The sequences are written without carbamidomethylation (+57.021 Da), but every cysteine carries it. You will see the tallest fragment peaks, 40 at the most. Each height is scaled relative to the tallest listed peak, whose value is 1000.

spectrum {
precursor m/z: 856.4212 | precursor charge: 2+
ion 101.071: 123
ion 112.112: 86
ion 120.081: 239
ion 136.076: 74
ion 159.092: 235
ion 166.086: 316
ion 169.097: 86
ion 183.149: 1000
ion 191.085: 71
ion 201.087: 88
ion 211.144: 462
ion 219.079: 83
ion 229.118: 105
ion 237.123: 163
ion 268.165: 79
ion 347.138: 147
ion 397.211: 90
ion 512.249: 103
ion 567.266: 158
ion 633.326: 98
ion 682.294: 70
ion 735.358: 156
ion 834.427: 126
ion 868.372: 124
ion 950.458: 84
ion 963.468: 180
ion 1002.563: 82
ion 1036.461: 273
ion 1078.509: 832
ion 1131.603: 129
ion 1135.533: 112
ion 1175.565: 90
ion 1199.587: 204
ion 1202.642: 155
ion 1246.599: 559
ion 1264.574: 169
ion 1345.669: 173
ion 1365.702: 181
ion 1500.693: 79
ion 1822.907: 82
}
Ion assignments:
1002.563: y8
1131.603: y9 +E
1202.642: y10 +A
1365.702: y11 +Y
219.079: b2 +M[Oxidation]A
347.138: b3 +Q
191.085: a2
101.071: immonium Q
136.076: immonium Y
159.092: immonium W
Match: M[Oxidation]AQYAEELW[Oxidation]GLLQK
Chance of being right: 0.35
Alternative assignments: none in contention
Observed mass: 1710.828 Da

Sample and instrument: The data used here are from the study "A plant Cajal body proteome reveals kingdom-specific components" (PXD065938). Organism(s): Nicotiana benthamiana. Conditions of this sample: material: leaf nuclear fractions and isolated Cajal bodies; extract: fluorescence-activated sorted nuclei and particles, crosslink reversed; method: label-free, Orbitrap Exploris 480, top20 HCD; pooled peak list. Protein cleavage by trypsin. Processing: isotope clusters collapsed and converted to charge 1; other peaks left as measured.